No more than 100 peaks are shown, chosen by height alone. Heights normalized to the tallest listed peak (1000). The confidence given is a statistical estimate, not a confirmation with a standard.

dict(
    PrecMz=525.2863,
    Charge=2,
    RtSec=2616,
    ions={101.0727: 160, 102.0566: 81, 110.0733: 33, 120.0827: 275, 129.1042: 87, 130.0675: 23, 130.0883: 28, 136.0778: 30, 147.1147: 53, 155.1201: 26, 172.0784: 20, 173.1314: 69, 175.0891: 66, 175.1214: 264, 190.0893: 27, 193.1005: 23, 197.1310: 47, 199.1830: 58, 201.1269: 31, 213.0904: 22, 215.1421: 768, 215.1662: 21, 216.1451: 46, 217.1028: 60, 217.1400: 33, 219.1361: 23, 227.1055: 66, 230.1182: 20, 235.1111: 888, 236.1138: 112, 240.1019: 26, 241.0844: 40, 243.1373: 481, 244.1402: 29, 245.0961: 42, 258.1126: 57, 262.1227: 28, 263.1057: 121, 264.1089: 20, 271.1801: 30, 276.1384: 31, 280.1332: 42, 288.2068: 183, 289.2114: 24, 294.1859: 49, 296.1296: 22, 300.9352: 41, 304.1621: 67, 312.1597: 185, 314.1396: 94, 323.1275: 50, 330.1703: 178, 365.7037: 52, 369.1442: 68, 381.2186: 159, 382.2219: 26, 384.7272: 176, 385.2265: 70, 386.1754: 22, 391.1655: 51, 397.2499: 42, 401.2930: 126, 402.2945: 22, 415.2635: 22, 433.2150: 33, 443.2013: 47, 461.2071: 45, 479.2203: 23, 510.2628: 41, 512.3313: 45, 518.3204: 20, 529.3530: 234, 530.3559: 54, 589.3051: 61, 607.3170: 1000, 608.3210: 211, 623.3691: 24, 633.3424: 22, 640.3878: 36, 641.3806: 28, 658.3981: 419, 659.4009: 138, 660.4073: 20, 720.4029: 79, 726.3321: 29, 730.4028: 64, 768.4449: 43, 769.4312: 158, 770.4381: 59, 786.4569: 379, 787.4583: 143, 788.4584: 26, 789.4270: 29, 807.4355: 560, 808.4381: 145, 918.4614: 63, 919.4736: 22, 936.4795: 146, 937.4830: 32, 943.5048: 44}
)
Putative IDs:
1. LESIPESFK (prob. 99%)
Chemical formula: C48H76N10O16
Bonds covered: 8 of 8
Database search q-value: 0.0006
Neutral mass: 1048.558 Da
Order not shown by the fragments: none
Identified fragments: 147.11 = y1; 294.19 = y2; 381.22 = y3; 510.26 = y4; 607.32 = y5; 304.16 = y5(2+); 720.40 = y6; 807.44 = y7; 936.48 = y8; 243.14 = b2; 330.17 = b3; 129.10 = y1-18; 130.09 = y1-17; 589.31 = y5-18; 789.43 = y7-18; 918.46 = y8-18; 312.16 = b3-18; 215.14 = a2; 173.13 = int(SI-28); 201.13 = int(SI); 227.11 = int(PE); 235.11 = int(SF); 296.13 = int(PES-18); 314.14 = int(PES); 461.21 = int(PESF); 102.06 = imm(E); 120.08 = imm(F); 216.15 = a2 iso1; 236.11 = int(SF) iso1; 244.14 = b2 iso1; 382.22 = y3 iso1; 608.32 = y5 iso1; 808.44 = y7 iso1; 937.48 = y8 iso1

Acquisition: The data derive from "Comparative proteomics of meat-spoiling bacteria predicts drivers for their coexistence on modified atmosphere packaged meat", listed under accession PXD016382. The sample: material: bacterial cells; medium: meat simulation medium; time: exponential growth phase. For digestion, trypsin was used. The measurements used Q Exactive HF-X as the mass spectrometer and HCD for fragmentation.